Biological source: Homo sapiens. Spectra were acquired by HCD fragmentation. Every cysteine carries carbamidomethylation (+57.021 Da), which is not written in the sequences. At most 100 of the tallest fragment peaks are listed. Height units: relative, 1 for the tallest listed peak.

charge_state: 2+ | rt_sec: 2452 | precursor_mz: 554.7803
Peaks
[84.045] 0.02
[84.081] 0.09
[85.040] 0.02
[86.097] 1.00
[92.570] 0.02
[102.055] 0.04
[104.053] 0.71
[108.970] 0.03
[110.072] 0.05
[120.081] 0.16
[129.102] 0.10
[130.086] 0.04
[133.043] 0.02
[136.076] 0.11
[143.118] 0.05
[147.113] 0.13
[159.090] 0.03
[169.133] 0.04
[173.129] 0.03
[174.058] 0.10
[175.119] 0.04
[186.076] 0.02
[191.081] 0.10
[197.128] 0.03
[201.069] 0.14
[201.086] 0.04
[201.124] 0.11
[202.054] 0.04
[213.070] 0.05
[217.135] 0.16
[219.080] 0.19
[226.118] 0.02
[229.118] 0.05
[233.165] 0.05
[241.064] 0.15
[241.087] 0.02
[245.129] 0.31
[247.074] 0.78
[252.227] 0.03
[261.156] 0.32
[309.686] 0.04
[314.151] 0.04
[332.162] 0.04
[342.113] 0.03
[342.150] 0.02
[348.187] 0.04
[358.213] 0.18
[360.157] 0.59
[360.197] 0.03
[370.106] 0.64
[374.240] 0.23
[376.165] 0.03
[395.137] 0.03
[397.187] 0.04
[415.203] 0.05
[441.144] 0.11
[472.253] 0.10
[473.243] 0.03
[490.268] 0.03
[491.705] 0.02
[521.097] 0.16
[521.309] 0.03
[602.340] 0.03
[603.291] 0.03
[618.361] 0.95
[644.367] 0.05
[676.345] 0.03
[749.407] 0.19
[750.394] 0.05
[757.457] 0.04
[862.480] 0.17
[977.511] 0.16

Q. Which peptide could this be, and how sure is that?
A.
1. MDLMPFINK	99%

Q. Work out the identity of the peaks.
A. imm. K-NH3 at 84.081, imm. L/I at 86.097, imm. M at 104.053, imm. F at 120.081, y1-H2O at 129.102, y1-NH3 at 130.086, y1 at 147.113, DL-CO internal at 201.124, PF-CO internal at 217.135, a2 at 219.080, DL internal at 229.118, PF internal at 245.129, b2 at 247.074, y2 at 261.156, y5++ at 309.686, a3 at 332.162, b3-H2O at 342.150, PFI internal at 358.213, b3 at 360.157, y3 at 374.240, PFIN internal at 472.253, y4 at 521.309, y5 at 618.361, y6 at 749.407, y7 at 862.480, y8 at 977.511